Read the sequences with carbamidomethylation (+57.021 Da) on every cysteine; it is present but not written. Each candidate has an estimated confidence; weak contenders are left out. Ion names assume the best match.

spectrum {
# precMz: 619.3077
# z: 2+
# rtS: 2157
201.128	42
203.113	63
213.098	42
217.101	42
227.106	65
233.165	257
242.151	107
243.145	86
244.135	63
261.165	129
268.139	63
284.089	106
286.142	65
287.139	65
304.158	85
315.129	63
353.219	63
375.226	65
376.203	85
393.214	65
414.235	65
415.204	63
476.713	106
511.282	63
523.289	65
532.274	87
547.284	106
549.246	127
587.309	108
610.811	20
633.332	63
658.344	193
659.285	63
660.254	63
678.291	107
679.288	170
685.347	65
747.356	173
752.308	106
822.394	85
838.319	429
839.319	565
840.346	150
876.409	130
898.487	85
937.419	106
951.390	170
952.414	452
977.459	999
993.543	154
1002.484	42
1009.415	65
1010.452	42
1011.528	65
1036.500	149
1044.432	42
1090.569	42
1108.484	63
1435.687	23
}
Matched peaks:
a2 233.17
b2-H2O 243.15
b2 261.17
y2-NH3 287.14
y2 304.16
y4 532.27
y5 633.33
y6 747.36
y7 876.41
y8 977.46
Candidates, best first: {"FITENTVEER": 0.99}
Elemental formula: C53H84N14O20; Calculated mass: 1236.5986 Da; Share of listed intensity explained: 28%; Bond coverage: 6 of 9; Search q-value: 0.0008; Precursor neutral mass: 1236.601 Da

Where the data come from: Sample: Oncorhynchus mykiss. The sample: material: posterior intestinal mucosa; treatment: Yersinia ruckeri biotype 2 (A7959-11) bath exposure; time: 3 days post exposure; extract: FASP tryptic digest. Cleavage enzyme: trypsin. The mass spectrometer was TripleTOF 5600.